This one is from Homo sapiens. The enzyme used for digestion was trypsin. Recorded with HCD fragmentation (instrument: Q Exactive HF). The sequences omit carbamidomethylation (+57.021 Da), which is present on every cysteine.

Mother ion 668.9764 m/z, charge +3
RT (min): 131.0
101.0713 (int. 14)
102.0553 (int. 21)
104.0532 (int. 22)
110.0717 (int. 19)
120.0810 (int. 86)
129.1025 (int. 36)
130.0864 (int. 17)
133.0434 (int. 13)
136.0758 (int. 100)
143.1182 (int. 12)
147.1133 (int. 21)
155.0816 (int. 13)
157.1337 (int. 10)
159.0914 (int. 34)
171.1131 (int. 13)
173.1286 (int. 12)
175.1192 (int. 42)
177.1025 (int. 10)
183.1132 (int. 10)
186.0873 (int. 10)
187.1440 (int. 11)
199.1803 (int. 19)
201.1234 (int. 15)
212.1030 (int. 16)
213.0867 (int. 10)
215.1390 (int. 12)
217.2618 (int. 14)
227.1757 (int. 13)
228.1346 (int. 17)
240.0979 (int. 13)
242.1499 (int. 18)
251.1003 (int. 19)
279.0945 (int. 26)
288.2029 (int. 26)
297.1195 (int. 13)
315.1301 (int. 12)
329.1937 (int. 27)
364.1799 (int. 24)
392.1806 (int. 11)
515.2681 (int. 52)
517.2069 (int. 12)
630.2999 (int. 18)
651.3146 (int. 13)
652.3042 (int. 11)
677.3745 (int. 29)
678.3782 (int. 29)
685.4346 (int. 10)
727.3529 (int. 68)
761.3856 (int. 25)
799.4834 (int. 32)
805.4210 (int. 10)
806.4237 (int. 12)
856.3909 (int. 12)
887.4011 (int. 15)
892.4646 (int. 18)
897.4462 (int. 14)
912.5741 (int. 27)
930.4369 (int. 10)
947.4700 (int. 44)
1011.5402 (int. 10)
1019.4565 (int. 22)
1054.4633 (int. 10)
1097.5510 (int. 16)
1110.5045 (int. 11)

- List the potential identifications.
  - LNECLQEVYEPDWPGR, 99%

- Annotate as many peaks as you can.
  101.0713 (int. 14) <imm(Q)>
102.0553 (int. 21) <imm(E)>
104.0532 (int. 22) <?>
110.0717 (int. 19) <?>
120.0810 (int. 86) <?>
129.1025 (int. 36) <?>
130.0864 (int. 17) <?>
133.0434 (int. 13) <imm(C(cam))>
136.0758 (int. 100) <imm(Y)>
143.1182 (int. 12) <?>
147.1133 (int. 21) <?>
155.0816 (int. 13) <?>
157.1337 (int. 10) <?>
159.0914 (int. 34) <imm(W)>
171.1131 (int. 13) <?>
173.1286 (int. 12) <?>
175.1192 (int. 42) <y_1>
177.1025 (int. 10) <?>
183.1132 (int. 10) <?>
186.0873 (int. 10) <?>
187.1440 (int. 11) <?>
199.1803 (int. 19) <?>
201.1234 (int. 15) <?>
212.1030 (int. 16) <?>
213.0867 (int. 10) <?>
215.1390 (int. 12) <?>
217.2618 (int. 14) <?>
227.1757 (int. 13) <?>
228.1346 (int. 17) <b_2>
240.0979 (int. 13) <?>
242.1499 (int. 18) <?>
251.1003 (int. 19) <?>
279.0945 (int. 26) <?>
288.2029 (int. 26) <?>
297.1195 (int. 13) <?>
315.1301 (int. 12) <?>
329.1937 (int. 27) <y_3>
364.1799 (int. 24) <y_6^2>
392.1806 (int. 11) <internal EVY>
515.2681 (int. 52) <y_4>
517.2069 (int. 12) <b_4>
630.2999 (int. 18) <b_5>
651.3146 (int. 13) <?>
652.3042 (int. 11) <?>
677.3745 (int. 29) <?>
678.3782 (int. 29) <?>
685.4346 (int. 10) <?>
727.3529 (int. 68) <y_6>
761.3856 (int. 25) <?>
799.4834 (int. 32) <?>
805.4210 (int. 10) <?>
806.4237 (int. 12) <?>
856.3909 (int. 12) <y_7>
887.4011 (int. 15) <b_7>
892.4646 (int. 18) <?>
897.4462 (int. 14) <?>
912.5741 (int. 27) <?>
930.4369 (int. 10) <?>
947.4700 (int. 44) <?>
1011.5402 (int. 10) <?>
1019.4565 (int. 22) <y_8>
1054.4633 (int. 10) <?>
1097.5510 (int. 16) <?>
1110.5045 (int. 11) <?>

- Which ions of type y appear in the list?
  y1, y3, y4, y6, y7 and y8.